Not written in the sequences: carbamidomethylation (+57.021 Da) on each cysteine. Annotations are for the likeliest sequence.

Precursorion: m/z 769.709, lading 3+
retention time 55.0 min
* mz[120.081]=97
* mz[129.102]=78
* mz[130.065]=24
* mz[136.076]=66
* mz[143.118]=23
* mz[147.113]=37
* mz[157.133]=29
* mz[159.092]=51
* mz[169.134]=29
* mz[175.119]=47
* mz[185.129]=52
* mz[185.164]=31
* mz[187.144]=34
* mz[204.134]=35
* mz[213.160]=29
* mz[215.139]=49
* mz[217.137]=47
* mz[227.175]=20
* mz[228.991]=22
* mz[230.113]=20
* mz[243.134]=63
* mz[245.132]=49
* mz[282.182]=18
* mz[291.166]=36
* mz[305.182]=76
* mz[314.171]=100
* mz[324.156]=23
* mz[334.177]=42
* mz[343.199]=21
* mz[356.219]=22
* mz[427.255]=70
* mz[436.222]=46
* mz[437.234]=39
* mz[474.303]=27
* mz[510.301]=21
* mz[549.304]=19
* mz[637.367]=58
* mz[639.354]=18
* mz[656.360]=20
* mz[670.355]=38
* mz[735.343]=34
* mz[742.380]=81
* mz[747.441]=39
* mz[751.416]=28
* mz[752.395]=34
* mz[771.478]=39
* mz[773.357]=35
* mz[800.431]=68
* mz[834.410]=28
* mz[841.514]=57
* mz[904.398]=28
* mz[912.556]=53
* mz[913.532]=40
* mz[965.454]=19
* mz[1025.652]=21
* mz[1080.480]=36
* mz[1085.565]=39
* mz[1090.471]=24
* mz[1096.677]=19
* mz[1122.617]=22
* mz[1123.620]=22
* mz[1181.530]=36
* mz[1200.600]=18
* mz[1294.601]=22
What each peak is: 175.119 y1 | 474.303 y4 | 637.367 y5 | 800.431 y6 | 1085.565 y9 | 1200.600 y10 | 215.139 b2 | 187.144 a2 | 120.081 immonium F | 136.076 immonium Y
Likeliest peptide: TLKESTDAFNDGDLYYTVVR
Estimated confidence: very likely, 90%
PTMs: none; Monoisotopic mass: 2306.1067 Da; Explained intensity: 20%

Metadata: The sample: organism: Metallosphaera javensis; material: whole cells; treatment: none (host monoculture). Enzyme used for proteolysis: trypsin. Data were collected with HCD fragmentation on Orbitrap Exploris 480.